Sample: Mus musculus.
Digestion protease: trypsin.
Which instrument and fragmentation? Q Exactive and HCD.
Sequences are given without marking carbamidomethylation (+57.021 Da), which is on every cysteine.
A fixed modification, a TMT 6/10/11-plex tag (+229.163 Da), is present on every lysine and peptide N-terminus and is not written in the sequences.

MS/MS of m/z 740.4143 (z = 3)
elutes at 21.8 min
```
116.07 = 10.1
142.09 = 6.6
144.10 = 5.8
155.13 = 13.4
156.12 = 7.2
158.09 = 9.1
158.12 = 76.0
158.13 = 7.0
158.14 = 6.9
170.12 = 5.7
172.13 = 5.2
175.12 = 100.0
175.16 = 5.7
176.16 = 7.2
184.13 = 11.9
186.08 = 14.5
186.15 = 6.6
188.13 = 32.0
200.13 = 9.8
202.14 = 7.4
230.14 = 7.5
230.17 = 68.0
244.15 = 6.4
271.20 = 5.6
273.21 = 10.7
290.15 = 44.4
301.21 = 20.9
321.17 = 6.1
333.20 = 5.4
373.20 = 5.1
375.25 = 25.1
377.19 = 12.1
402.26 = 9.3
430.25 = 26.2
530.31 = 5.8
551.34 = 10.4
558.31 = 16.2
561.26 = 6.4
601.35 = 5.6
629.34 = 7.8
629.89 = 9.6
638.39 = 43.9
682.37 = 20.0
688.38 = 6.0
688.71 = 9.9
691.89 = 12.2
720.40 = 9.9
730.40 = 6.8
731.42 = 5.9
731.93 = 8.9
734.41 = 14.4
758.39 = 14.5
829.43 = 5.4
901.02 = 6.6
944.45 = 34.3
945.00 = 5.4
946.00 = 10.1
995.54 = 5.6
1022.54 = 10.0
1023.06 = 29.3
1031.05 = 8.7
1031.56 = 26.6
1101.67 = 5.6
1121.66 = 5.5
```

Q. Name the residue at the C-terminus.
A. Arginine (R)

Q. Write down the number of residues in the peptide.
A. 14 residues.

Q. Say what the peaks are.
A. 158.09: y1-NH3+ | 175.12: y1+ | 230.17: cleaved tag | 273.21: a1+ | 290.15: y2+ | 301.21: b1+ | 402.26: a2+ | 430.25: b2+ | 530.31: a3+ | 558.31: b3+ | 561.26: y5+ | 601.35: a4+ | 629.34: b4+ | 638.39: y7++ | 730.40: a5+ | 731.42: y9++ | 731.93: y9++ isotope | 734.41: prec-H2O+++ | 758.39: b5+ | 829.43: b6+ | 901.02: b11++ | 944.45: b7+ | 1023.06: b13++

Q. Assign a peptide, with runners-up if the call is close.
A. AEQAEADKKAAEDR
Posterior probability: 99%
Runners-up: none

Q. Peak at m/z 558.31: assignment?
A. The ion at m/z 558.31 is b3+, corresponding to the first 3 residues (AEQ), charge 1+.

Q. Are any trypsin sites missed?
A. 2 in total, after K8 and K9.

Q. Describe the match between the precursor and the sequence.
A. By calculation the m/z is 740.4127, which means an error of +2.2 ppm.

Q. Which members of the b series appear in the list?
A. b1, b2, b3, b4, b5, b6, b7, b11 and b13.